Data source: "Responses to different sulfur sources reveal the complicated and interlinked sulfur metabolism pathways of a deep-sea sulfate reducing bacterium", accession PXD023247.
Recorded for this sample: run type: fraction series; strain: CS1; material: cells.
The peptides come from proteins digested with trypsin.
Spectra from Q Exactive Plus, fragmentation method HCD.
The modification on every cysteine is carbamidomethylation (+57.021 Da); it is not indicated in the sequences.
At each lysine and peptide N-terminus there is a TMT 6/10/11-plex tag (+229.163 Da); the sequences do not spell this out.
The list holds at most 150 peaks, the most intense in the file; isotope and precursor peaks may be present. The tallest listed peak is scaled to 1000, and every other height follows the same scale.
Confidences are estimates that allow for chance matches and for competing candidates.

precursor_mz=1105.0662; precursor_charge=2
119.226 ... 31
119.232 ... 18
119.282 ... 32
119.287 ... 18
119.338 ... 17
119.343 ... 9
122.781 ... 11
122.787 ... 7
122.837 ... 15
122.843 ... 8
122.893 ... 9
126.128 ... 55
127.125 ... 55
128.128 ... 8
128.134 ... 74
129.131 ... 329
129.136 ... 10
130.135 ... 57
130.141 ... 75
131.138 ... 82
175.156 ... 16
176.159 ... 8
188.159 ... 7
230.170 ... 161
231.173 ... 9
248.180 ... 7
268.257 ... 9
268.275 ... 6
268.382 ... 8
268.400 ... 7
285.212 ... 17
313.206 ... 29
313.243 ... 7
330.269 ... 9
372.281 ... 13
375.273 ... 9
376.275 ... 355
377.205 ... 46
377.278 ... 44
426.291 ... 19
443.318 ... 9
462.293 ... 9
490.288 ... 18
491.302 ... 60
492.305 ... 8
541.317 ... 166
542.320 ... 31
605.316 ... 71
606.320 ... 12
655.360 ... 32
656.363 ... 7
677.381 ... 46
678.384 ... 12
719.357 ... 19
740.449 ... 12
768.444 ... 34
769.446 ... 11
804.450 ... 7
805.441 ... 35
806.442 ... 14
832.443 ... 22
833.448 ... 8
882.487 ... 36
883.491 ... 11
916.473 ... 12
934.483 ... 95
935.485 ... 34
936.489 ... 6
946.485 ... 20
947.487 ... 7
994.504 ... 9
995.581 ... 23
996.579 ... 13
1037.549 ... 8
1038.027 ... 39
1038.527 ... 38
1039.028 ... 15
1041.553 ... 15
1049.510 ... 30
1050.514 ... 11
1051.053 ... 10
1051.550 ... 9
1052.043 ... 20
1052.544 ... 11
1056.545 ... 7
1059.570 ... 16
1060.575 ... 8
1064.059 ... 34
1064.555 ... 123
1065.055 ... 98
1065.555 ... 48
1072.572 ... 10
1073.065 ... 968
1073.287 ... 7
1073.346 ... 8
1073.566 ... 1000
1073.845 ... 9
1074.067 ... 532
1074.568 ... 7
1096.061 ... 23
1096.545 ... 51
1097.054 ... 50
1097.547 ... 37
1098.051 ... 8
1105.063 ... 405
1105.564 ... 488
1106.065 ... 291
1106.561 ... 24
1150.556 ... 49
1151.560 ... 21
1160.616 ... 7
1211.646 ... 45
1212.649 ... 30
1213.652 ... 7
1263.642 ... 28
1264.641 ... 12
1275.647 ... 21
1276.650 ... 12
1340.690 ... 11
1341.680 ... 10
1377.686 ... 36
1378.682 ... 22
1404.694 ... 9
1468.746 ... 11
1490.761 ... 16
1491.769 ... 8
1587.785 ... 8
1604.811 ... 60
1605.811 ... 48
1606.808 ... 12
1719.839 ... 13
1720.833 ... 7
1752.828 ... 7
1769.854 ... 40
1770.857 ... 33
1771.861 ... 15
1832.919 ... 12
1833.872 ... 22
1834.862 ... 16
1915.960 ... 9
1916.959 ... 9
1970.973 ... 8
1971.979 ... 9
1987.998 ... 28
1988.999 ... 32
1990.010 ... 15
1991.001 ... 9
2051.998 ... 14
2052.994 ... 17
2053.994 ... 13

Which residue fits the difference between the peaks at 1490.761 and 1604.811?
The step is 114.050; asparagine (N) has residue mass 114.043 and matches it.

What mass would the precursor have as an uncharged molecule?
The neutral mass is 2208.118 Da, from (m/z − 1.00728) × 2.

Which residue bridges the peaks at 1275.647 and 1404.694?
Delta = 129.047; match: glutamate (E) (residue mass 129.043).

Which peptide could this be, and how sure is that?
M[Oxidation]LDNLNLTDEQWDK
Match confidence: near certain

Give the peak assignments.
376.275	y1
491.302	y2
677.381	y3
805.441	y4
934.483	y5
1049.510	y6
1150.556	y7
1263.642	y8
1377.686	y9
1490.761	y10
1604.811	y11
1719.839	y12
1832.919	y13
377.205	b1
490.288	b2
605.316	b3
719.357	b4
832.443	b5
946.485	b6
1059.570	b7
1160.616	b8
1275.647	b9
1404.694	b10
916.473	y5-H2O
1587.785	y11-NH3
426.291	b2-CH4SO
541.317	b3-CH4SO
655.360	b4-CH4SO
768.444	b5-CH4SO
882.487	b6-CH4SO
1041.553	b7-H2O
1211.646	b9-CH4SO
1340.690	b10-CH4SO
1468.746	b11-CH4SO
1769.854	b13-CH4SO
462.293	a2
804.450	a5
1073.065	prec-CH4SO++
1096.061	prec-H2O++
1096.545	prec-NH3++
1105.063	prec++
230.170	whole tag
126.128	tag reporter
127.125	tag reporter
128.128	tag reporter
128.134	tag reporter
129.131	tag reporter
129.136	tag reporter
130.135	tag reporter
130.141	tag reporter
131.138	tag reporter
231.173	whole tag isotope
377.278	y1 isotope
492.305	y2 isotope
542.320	b3-CH4SO isotope
606.320	b3 isotope
656.363	b4-CH4SO isotope
678.384	y3 isotope
769.446	b5-CH4SO isotope
806.442	y4 isotope
833.448	b5 isotope
883.491	b6-CH4SO isotope
935.485	y5 isotope
936.489	y5 2nd isotope
947.487	b6 isotope
1050.514	y6 isotope
1060.575	b7 isotope
1073.566	prec-CH4SO++ isotope
1074.067	prec-CH4SO++ 2nd isotope
1074.568	prec-CH4SO++ 3rd isotope
1097.054	prec-NH3++ isotope
1097.547	prec-NH3++ 2nd isotope
1098.051	prec-NH3++ 3rd isotope
1105.564	prec++ isotope
1106.065	prec++ 2nd isotope
1106.561	prec++ 3rd isotope
1151.560	y7 isotope
1212.649	b9-CH4SO isotope
1213.652	b9-CH4SO 2nd isotope
1264.641	y8 isotope
1276.650	b9 isotope
1378.682	y9 isotope
1491.769	y10 isotope
1605.811	y11 isotope
1606.808	y11 2nd isotope
1720.833	y12 isotope
1770.857	b13-CH4SO isotope
1771.861	b13-CH4SO 2nd isotope

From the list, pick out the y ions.
y1, y2, y3, y4, y5, y6, y7, y8, y9, y10, y11, y12 and y13.

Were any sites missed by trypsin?
Zero missed sites.